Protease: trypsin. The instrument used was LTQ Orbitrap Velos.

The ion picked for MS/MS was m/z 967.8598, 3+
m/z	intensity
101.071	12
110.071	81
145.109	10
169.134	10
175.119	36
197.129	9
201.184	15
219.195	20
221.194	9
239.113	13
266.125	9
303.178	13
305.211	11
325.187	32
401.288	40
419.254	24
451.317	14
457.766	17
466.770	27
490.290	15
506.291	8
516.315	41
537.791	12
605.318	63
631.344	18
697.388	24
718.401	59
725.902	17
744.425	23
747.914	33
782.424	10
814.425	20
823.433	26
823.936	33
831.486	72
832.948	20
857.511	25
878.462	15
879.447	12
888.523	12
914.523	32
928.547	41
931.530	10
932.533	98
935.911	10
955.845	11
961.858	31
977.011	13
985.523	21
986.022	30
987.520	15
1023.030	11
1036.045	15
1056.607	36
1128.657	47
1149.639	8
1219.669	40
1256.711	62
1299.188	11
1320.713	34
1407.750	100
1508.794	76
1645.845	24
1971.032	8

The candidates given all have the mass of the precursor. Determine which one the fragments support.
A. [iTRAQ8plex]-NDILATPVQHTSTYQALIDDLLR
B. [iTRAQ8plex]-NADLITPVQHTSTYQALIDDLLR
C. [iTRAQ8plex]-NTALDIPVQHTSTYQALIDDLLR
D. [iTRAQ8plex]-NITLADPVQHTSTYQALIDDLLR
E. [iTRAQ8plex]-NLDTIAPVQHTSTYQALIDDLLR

Result: B, [iTRAQ8plex]-NADLITPVQHTSTYQALIDDLLR.

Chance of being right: 0.99
Ions assigned: y1 175.119, y3 401.288, y4 516.315, y5 631.344, y6 744.425, y7 857.511, y8 928.547, y9 1056.607, y10 1219.669, y11 1320.713, y12 1407.750, y13 1508.794, y14 1645.845, y14++ 823.433, y17++ 985.523, y18++ 1036.045, b1 419.254, b2 490.290, b3 605.318, b4 718.401, b5 831.486, b6 932.533, b8 1128.657, b9 1256.711, b10++ 697.388, b11++ 747.914, b15++ 987.520, b16++ 1023.030, y14-H2O++ 814.425, y15-H2O++ 878.462, y17-NH3++ 977.011, b6-H2O 914.523, b12-H2O++ 782.424, b13-H2O++ 832.948, b21-NH3++ 1299.188, precursor-H2O+++ 961.858, internal PV-CO 169.134, internal PV 197.129, internal HT 239.113, internal QH 266.125, internal PVQ 325.187, imm(Q) 101.071, imm(H) 110.071, intact tag 305.211, y14++ isotope 823.936, y17++ isotope 986.022